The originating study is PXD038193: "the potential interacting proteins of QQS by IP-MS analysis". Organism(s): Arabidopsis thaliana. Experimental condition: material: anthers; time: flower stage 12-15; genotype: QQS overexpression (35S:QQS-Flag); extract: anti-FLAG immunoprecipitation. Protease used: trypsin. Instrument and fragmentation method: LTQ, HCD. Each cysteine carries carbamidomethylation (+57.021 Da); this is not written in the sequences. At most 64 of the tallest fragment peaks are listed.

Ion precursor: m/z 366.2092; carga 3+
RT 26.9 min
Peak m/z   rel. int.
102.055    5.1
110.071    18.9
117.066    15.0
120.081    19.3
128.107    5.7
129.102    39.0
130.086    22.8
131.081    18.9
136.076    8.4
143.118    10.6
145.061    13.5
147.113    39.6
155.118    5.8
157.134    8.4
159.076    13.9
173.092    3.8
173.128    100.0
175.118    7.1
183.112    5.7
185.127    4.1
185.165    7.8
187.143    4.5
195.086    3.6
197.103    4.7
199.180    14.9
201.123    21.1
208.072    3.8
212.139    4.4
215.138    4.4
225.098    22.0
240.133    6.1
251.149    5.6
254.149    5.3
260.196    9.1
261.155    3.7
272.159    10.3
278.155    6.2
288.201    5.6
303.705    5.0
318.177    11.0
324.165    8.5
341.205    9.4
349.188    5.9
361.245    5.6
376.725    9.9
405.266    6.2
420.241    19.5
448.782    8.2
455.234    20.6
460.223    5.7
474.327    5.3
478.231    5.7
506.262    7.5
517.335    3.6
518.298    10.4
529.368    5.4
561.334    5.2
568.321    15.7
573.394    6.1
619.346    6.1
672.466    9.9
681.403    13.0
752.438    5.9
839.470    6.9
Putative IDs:
- GSLSALLHGNK (probable)
- GSLSAILHGNK (unlikely)
Modifications: none; Chemical formula: C47H81N15O15; Share of listed intensity explained: 42%; Stretches of unproven order: G1-S2
Annotated peaks (first sequence): 110.071 is imm(H) | 117.066 is a2 | 129.102 is y1-18 | 130.086 is y1-17 | 131.081 is y2^2+ | 145.061 is b2 | 147.113 is y1 | 240.133 is b3-18 | 254.149 is LSA-18 internal | 261.155 is y2 | 272.159 is LSA internal | 318.177 is y3 | 341.205 is y6^2+ | 376.725 is y7^2+ | 420.241 is y8^2+ | 455.234 is y4 | 568.321 is y5 | 681.403 is y6 | 752.438 is y7 | 839.470 is y8